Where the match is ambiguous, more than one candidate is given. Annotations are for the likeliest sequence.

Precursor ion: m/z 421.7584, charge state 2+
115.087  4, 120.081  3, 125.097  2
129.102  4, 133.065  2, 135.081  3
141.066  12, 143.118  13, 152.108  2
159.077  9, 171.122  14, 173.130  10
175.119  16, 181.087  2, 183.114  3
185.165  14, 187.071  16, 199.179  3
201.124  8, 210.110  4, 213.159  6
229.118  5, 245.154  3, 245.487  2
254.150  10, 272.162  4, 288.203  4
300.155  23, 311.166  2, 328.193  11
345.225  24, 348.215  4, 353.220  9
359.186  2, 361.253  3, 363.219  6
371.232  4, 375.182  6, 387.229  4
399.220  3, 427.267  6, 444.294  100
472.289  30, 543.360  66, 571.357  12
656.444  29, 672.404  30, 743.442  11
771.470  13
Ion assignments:
- 159.077: a2
- 175.119: y1
- 185.165: internal IV-CO
- 187.071: b2
- 201.124: internal DI-CO
- 213.159: internal IV
- 229.118: internal DI
- 272.162: a3
- 288.203: y2
- 300.155: b3
- 328.193: y3-NH3
- 345.225: y3
- 399.220: b4
- 427.267: y4-NH3
- 444.294: y4
- 543.360: y5
- 656.444: y6
- 771.470: y7
Peptide matches:
1) ADIVVGLR (confidence 0.40)
2) ADVIVGLR (confidence 0.30)
Probably co-isolated: VATVSLPR, 2+, precursor 421.76. Ions: y4 472.289, y5 571.357, y6 672.404, y7 743.442

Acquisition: enzyme=trypsin.